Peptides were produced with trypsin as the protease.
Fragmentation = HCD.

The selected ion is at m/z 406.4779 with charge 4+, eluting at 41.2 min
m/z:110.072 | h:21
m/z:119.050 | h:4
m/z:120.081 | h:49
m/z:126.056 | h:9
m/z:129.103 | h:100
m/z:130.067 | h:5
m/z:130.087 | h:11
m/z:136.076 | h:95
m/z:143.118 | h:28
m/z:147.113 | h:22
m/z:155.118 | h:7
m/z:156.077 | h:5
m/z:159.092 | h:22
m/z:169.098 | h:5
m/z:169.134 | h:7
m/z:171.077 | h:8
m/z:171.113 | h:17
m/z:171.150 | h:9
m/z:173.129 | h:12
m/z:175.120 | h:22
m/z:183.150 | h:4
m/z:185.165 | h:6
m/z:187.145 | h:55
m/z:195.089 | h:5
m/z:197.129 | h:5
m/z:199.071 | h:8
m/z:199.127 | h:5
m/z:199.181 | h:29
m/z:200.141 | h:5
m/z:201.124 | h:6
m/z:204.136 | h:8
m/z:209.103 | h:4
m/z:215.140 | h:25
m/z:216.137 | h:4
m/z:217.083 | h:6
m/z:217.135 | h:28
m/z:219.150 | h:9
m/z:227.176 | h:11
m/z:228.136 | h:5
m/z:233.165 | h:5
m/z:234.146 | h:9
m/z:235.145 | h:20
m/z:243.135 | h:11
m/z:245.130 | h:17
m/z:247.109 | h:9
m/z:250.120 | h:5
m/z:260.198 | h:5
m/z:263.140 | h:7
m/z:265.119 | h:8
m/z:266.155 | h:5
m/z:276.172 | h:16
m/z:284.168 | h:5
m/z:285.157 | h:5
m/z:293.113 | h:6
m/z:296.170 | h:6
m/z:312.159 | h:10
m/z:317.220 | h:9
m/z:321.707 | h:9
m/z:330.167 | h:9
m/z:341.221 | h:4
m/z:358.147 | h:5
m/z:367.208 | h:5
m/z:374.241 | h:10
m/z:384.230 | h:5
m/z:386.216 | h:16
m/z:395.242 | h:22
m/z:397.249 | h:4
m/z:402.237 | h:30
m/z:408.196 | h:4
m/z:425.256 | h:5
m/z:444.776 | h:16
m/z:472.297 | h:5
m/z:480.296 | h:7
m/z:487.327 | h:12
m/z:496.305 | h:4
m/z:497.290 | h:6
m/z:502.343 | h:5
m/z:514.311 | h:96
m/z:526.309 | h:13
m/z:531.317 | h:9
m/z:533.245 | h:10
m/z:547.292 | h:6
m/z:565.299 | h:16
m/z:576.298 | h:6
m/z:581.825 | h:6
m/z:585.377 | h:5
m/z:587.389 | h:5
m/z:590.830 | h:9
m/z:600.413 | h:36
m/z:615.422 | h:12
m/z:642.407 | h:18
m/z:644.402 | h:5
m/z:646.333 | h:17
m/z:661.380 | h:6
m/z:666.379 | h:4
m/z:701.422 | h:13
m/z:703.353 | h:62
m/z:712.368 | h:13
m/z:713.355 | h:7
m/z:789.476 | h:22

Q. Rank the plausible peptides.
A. ESLIEYVFKPNRK (99%)

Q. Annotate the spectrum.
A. 120.081 -> immonium F, 129.103 -> y1-H2O+, 130.087 -> y1-NH3+, 136.076 -> immonium Y, 147.113 -> y1+, 199.071 -> b2-H2O+, 217.083 -> b2+, 312.159 -> b3-H2O+, 321.707 -> y5++, 330.167 -> b3+, 395.242 -> y6++, 444.776 -> y7++, 472.297 -> int(VFKP), 497.290 -> y4-NH3+, 514.311 -> y4+, 526.309 -> y8++, 581.825 -> y9-H2O++, 590.830 -> y9++, 642.407 -> y5+, 789.476 -> y6+

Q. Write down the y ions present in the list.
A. y1, y4, y5, y6, y7, y8 and y9.

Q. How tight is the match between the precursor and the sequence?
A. The error is -0.2 ppm relative to the theoretical m/z of 406.4780.